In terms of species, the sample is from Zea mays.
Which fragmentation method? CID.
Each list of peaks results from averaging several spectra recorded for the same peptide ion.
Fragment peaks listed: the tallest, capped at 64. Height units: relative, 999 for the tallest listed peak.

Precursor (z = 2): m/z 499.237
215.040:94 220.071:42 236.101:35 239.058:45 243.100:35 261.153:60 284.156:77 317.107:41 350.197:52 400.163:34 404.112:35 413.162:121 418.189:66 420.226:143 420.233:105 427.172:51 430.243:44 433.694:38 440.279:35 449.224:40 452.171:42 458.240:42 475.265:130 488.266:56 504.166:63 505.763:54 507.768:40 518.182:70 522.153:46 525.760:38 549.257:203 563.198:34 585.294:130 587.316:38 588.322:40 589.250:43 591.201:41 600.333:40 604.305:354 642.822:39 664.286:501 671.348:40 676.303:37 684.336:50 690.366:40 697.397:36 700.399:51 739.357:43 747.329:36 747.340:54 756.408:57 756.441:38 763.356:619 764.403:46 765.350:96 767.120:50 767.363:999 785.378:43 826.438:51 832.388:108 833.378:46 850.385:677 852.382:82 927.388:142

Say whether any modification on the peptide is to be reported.
Yes, as follows: carbamidomethylation on C6.

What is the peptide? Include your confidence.
FSVDEC(cam)IK
Probability: 99%

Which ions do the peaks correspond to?
| m/z | ion |
|---|---|
| 420.226 | y3 |
| 504.166 | internal VDEC(cam) |
| 518.182 | internal DEC(cam)I |
| 549.257 | y4 |
| 664.286 | y5 |
| 763.356 | y6 |
| 832.388 | y7-18 |
| 833.378 | y7-18 iso1 |
| 850.385 | y7 |

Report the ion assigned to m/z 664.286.
Peak m/z 664.286 -> y5: the last 5 residues (DECIK), charge 1+.